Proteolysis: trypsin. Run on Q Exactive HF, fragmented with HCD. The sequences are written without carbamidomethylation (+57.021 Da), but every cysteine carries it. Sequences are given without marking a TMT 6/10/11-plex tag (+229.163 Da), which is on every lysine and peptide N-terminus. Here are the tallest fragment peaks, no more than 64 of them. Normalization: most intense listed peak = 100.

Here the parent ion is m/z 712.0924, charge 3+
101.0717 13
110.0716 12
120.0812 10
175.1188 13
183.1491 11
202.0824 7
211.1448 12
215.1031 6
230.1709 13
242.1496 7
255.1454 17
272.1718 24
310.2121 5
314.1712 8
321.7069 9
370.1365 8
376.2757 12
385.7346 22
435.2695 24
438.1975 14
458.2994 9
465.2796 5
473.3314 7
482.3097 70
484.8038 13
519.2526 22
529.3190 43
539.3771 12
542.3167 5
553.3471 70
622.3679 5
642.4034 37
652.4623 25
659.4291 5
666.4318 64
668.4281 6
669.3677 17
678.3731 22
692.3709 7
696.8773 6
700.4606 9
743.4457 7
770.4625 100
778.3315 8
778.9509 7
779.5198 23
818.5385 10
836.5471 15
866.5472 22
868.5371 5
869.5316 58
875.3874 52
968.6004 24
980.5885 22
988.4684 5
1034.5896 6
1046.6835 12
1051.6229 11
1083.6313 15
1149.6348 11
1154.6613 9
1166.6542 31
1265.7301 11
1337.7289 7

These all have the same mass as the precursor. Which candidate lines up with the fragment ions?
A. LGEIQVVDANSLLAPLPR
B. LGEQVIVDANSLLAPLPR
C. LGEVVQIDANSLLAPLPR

Option A, LGEIQVVDANSLLAPLPR. Matched b and y ions stand at 18 for A, 16 for B and 14 for C.

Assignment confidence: high
Identified fragments:
  101.0717 imm. Q
  175.1188 y1
  183.1491 internal PL-CO
  202.0824 internal NS
  211.1448 internal PL
  215.1031 internal VD
  230.1709 cleaved tag
  242.1496 internal IQ
  255.1454 y2-NH3
  272.1718 y2
  314.1712 internal VVD
  465.2796 y4-NH3
  482.3097 y4
  529.3190 b3
  553.3471 y5
  642.4034 b4
  666.4318 y6
  770.4625 b5
  779.5198 y7
  866.5472 y8
  869.5316 b6
  968.6004 b7
  980.5885 y9
  1051.6229 y10
  1083.6313 b8
  1149.6348 y11-NH3
  1154.6613 b9
  1166.6542 y11
  1265.7301 y12
  1337.7289 b11-H2O